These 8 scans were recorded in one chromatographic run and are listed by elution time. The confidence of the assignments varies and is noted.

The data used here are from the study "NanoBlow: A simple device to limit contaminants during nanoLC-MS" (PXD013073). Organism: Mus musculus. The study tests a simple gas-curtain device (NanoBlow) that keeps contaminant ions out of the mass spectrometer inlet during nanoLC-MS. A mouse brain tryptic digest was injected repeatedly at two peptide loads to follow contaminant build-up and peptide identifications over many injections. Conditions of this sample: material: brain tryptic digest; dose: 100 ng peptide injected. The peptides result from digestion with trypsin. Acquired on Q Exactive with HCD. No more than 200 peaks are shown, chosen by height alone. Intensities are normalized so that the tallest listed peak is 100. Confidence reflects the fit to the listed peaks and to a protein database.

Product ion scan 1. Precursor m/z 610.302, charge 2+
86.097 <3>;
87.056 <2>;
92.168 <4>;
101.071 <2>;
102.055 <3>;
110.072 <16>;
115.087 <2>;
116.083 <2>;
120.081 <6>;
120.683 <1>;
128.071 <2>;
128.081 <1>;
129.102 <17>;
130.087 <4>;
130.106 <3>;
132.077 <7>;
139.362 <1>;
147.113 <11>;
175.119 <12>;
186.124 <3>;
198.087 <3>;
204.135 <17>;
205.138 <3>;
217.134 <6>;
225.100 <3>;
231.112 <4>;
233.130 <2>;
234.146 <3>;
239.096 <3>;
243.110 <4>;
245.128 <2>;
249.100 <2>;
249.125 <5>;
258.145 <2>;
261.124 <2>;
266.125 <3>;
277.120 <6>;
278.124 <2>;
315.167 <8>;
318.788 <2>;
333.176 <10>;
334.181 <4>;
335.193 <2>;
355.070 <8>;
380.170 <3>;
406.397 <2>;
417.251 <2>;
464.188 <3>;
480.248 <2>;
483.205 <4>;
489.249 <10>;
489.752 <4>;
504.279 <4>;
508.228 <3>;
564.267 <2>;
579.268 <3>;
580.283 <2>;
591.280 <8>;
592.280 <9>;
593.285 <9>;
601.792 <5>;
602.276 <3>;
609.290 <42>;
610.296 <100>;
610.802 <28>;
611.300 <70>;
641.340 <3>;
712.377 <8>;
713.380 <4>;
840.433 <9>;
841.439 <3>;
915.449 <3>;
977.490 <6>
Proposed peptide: (cam)-GQHQAHSLER, 65%
Measured neutral mass: 1218.589 Da
Peak identities: 110.072 (imm(H)); 175.119 (y1); 489.249 (y8++); 840.433 (y7); 712.377 (y6); 977.490 (y8); 601.792 (parent-NH3++); 243.110 (b2); 713.380 (y6 isotope); 489.752 (y8++ isotope); 504.279 (y4); 841.439 (y7 isotope); 641.340 (y5); 102.055 (imm(E)); 508.228 (b4); 86.097 (imm(L/I)); 380.170 (b3); 579.268 (b5); 225.100 (b2-H2O); 101.071 (imm(Q)); 417.251 (y3); 480.248 (y8-H2O++); 87.056 (a1)

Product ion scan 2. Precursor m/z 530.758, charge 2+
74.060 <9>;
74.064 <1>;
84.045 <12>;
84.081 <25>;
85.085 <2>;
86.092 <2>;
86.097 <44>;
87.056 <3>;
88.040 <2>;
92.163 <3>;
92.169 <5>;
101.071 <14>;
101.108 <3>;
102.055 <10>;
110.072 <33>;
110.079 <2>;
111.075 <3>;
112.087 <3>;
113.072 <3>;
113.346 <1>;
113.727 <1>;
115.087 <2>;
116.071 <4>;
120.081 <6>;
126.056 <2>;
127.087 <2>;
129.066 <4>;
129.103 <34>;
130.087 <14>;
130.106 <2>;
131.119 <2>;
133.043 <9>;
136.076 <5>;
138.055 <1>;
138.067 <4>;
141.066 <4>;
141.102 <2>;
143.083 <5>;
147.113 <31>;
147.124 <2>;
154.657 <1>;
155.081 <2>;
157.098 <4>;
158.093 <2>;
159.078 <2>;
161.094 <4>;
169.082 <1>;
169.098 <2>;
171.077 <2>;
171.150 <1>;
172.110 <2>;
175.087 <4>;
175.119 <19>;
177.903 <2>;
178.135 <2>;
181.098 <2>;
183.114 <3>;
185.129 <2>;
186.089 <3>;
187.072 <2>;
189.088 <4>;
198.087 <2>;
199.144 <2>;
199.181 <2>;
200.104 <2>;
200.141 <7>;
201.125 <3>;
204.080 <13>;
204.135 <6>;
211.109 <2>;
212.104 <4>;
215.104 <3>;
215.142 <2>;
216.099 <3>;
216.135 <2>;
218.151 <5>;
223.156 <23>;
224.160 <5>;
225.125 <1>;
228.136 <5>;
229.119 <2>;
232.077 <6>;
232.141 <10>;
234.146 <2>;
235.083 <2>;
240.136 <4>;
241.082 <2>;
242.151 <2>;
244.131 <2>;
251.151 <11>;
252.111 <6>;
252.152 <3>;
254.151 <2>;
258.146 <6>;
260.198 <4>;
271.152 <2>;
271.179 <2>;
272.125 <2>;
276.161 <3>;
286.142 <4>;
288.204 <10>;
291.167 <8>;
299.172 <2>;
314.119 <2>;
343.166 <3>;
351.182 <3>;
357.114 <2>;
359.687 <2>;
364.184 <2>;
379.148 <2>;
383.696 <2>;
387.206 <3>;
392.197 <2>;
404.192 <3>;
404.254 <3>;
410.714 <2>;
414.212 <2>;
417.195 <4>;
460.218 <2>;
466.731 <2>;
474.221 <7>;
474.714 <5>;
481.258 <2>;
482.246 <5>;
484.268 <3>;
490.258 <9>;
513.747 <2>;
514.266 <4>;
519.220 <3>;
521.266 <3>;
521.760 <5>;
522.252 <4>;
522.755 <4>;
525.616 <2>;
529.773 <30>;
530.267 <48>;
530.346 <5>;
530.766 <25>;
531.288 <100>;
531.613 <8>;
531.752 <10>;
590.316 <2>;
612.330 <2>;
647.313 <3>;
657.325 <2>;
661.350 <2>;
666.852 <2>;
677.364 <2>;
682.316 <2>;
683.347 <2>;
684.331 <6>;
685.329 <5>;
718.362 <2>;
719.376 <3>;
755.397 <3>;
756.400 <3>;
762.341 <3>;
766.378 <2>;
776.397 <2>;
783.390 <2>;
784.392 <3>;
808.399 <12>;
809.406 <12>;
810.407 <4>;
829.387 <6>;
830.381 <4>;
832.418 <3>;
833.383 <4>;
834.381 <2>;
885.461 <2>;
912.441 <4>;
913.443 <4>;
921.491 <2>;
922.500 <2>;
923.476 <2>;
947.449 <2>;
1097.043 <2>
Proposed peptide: INADKDGDGR, 95%
Modifications: none
Source protein: Calcineurin subunit B type 1 (Ppp3r1, Q63810)
Organism: Mus musculus
Measured neutral mass: 1059.501 Da
Order not shown by the fragments: G7-D8
Peak identities: 86.097 (imm(L/I)); 84.081 (imm(K-NH3)); 175.119 (y1); 232.141 (y2); 200.141 (a2); 474.221 (y9++); 829.387 (b8); 521.760 (parent-H2O++); 228.136 (b2); 522.755 (parent-NH3++ isotope); 833.383 (y8); 417.195 (y8++); 522.252 (parent-NH3++); 112.087 (imm(R-NH3)); 519.220 (y5); 647.313 (y6); 762.341 (y7); 87.056 (imm(N)); 404.192 (y4); 101.108 (imm(K)); 158.093 (y1-NH3); 88.040 (imm(D)); 834.381 (y8 isotope); 271.179 (a3); 657.325 (b6); 299.172 (b3); 85.085 (imm(K-NH3) isotope); 211.109 (b2-NH3)

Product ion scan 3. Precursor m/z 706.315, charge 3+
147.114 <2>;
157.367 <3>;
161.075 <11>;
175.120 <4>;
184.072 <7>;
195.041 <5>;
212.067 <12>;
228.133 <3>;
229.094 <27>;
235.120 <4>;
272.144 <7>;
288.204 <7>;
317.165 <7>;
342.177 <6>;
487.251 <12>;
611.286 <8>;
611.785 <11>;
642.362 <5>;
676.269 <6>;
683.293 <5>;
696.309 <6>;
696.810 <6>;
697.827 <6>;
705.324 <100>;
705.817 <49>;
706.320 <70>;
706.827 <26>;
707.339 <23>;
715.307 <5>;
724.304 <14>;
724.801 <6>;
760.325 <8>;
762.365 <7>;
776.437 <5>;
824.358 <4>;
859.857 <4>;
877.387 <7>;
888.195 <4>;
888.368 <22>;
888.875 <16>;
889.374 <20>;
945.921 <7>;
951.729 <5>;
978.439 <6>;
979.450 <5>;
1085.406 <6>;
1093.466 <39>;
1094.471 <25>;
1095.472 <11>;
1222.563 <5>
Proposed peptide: NNLGAEAPHQN(deam)GEC(cam)HPNEK, 75%; alternatively NNLGAEAPHQ(deam)NGEC(cam)HPNEK, 10%
Localization is not certain.
Source protein: Heat shock protein 105 kDa (Hsph1, Q61699)
Organism: Mus musculus
Measured neutral mass: 2115.923 Da
Peak identities under the best match: 229.094 (b2); 888.368 (y16++); 889.374 (y16++ 2nd isotope); 888.875 (y16++ isotope); 724.304 (y12++); 212.067 (b2-NH3); 487.251 (y4); 342.177 (b3); 724.801 (y12++ isotope); 715.307 (y12-H2O++); 824.358 (y14++); 859.857 (y15++); 235.120 (y4-H2O++); 147.114 (y1)

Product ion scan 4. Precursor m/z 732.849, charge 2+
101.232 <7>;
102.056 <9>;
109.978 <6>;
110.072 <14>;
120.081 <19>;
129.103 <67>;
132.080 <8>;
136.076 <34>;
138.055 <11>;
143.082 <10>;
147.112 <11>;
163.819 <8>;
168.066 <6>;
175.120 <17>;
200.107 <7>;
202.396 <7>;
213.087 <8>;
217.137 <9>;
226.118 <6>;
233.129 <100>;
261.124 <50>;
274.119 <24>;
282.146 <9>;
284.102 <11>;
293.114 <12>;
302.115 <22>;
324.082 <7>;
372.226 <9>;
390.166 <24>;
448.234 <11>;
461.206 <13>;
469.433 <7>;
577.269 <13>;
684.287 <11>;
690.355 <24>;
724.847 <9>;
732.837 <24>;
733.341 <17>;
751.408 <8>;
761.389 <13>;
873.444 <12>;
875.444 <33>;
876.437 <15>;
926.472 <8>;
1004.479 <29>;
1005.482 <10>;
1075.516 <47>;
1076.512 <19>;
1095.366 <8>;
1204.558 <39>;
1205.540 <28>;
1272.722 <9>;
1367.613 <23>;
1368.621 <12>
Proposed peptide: PYEAENAIESWR, 99%
Modifications: none
Source protein: F-actin-capping protein subunit alpha-2 (Capza2, P47754)
Organism: Mus musculus
Measured neutral mass: 1463.683 Da
Order not shown by the fragments: S10-W11
Peak identities: 233.129 (a2); 261.124 (b2); 1075.516 (y9); 1204.558 (y10); 136.076 (imm(Y)); 875.444 (y7); 1004.479 (y8); 274.119 (int SW); 732.837 (parent++); 390.166 (b3); 690.355 (y5); 1367.613 (y11); 1076.512 (y9 isotope); 733.341 (parent++ isotope); 175.120 (y1); 577.269 (y4); 761.389 (y6); 461.206 (b4); 293.114 (int YE); 1368.621 (y11 isotope); 448.234 (y3); 1005.482 (y8 isotope); 102.056 (imm(E))

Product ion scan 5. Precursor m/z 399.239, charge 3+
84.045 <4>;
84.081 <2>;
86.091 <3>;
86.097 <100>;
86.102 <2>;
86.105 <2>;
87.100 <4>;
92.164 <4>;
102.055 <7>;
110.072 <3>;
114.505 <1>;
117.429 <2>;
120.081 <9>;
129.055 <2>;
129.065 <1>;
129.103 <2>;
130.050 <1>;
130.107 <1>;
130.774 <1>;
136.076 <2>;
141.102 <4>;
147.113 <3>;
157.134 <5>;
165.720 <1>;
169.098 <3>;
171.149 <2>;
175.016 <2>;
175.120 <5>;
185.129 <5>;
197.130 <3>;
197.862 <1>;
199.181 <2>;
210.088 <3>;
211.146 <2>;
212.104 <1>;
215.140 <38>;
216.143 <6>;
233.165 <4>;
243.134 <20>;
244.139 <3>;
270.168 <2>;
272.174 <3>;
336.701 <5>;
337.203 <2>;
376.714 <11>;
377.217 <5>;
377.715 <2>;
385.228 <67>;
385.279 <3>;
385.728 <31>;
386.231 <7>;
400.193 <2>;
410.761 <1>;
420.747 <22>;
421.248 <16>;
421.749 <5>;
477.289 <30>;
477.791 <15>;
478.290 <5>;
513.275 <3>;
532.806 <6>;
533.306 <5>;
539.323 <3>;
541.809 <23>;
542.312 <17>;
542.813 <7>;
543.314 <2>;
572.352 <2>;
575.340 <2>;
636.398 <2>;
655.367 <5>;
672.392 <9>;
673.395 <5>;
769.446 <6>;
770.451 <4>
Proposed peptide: LEIAPPFRPR, 99%
Modifications: none
Source protein: Protein kinase C gamma type (Prkcg, P63318)
Organism: Mus musculus
Measured neutral mass: 1194.695 Da
Order not shown by the fragments: F7-R8
Peak identities: 86.097 (imm(L/I)); 385.228 (y6++); 215.140 (a2); 385.728 (y6++ isotope); 477.289 (y8++); 541.809 (y9++); 420.747 (y7++); 243.134 (b2); 542.312 (y9++ isotope); 421.248 (y7++ isotope); 477.791 (y8++ isotope); 376.714 (y6-NH3++); 120.081 (imm(F)); 672.392 (y5); 542.813 (y9++ 2nd isotope); 102.055 (imm(E)); 386.231 (y6++ 2nd isotope); 769.446 (y6); 216.143 (a2 isotope); 532.806 (y9-H2O++); 336.701 (y5++); 478.290 (y8++ 2nd isotope); 157.134 (int IA-CO); 655.367 (y5-NH3); 421.749 (y7++ 2nd isotope); 673.395 (y5 isotope); 175.120 (y1); 185.129 (int IA); 533.306 (y9-H2O++ isotope); 377.217 (y6-NH3++ isotope); 141.102 (int AP-CO); 87.100 (imm(L/I) isotope); 84.045 (imm(E-H2O)); 770.451 (y6 isotope); 244.139 (b2 isotope); 272.174 (y2); 169.098 (int AP); 543.314 (y9++ 3rd isotope); 377.715 (y6-NH3++ 2nd isotope); 575.340 (y4); 337.203 (y5++ isotope)

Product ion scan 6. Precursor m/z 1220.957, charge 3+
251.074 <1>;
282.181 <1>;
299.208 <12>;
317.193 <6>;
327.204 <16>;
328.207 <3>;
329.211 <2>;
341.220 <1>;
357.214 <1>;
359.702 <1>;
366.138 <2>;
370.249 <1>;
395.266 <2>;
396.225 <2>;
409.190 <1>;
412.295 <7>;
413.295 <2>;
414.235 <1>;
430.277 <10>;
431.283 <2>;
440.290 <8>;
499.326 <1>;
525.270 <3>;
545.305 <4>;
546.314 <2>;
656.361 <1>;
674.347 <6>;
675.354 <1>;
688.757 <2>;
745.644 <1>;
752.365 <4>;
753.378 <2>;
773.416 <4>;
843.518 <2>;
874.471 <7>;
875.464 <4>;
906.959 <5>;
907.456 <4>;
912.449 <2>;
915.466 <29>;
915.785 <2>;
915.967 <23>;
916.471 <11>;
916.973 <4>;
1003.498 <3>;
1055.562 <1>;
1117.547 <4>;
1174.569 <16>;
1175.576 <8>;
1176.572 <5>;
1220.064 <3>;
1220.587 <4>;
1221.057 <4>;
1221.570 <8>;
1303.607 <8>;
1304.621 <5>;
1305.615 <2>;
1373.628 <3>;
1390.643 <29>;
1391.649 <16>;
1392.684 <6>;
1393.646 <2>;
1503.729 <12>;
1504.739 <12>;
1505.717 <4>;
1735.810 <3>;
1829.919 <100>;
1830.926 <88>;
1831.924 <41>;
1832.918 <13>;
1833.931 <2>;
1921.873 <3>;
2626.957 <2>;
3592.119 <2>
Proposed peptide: unknown
Measured neutral mass: 3659.849 Da

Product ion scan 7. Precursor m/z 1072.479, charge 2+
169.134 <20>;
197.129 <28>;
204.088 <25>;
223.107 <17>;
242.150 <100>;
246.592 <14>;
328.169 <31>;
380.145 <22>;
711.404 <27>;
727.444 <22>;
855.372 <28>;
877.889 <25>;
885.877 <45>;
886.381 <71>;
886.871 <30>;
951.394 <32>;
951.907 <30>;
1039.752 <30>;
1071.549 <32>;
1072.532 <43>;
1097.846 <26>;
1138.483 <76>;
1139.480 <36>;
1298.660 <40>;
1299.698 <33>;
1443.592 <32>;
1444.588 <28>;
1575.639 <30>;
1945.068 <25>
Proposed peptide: LQMPVMGM(ox)TPADDFC(cam)QGTK as its M+1 isotope, 85%
Modifications: oxidation on M8 and carbamidomethylation on C15
Source protein: Dihydropyrimidinase-related protein 4 (Dpysl4, O35098)
Organism: Mus musculus
Measured neutral mass: 2142.943 Da (M+1 peak)
Order not shown by the fragments: L1-Q2, P4-M6, G7-T9, P10-D12, D13-K19
Peak identities: 242.150 (b2); 1138.483 (y10); 886.381 (y16++ isotope); 885.877 (y16++); 1139.480 (y10 isotope); 951.394 (y17++); 1443.592 (y13); 328.169 (int MPV); 855.372 (y7); 1444.588 (y13 isotope); 197.129 (int PV); 169.134 (int PV-CO)

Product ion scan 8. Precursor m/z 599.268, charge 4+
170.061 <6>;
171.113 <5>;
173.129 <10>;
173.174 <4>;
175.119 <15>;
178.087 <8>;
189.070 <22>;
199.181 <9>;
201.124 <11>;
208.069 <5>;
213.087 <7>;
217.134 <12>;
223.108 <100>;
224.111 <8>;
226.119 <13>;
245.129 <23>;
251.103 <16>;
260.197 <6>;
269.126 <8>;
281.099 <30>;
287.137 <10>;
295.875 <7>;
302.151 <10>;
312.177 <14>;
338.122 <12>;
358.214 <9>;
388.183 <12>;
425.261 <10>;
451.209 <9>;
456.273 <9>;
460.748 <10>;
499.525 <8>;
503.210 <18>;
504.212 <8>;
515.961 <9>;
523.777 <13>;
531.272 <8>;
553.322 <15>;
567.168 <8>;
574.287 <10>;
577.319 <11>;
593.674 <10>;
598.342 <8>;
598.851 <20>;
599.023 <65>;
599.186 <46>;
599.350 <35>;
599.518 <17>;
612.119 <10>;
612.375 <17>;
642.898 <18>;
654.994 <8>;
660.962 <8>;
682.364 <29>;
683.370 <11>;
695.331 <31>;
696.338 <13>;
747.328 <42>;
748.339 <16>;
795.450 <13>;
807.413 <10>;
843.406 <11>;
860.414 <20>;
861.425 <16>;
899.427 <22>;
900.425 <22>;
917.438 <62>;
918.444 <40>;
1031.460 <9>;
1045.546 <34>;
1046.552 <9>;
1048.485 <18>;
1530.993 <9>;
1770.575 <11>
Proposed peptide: TGQTDPFLGMMMGLGGGMDFDSK as its M+1 isotope, 90%
Modifications: none
Source protein: NAD-dependent protein deacetylase sirtuin-2 (Sirt2, Q8VDQ8)
Organism: Mus musculus
Measured neutral mass: 2393.043 Da (M+1 peak)
Order not shown by the fragments: T1-Q3, P6-F7, M11-K23
Peak identities: 917.438 (b9); 747.328 (b7); 918.444 (b9 isotope); 899.427 (b9-H2O); 900.425 (b9-H2O isotope); 860.414 (b8); 1048.485 (b10); 503.210 (b5); 861.425 (b8 isotope); 388.183 (b4); 843.406 (b8-NH3); 287.137 (b3); 302.151 (int LGM); 358.214 (int PFL); 1031.460 (b10-NH3); 504.212 (b5 isotope); 269.126 (b3-H2O)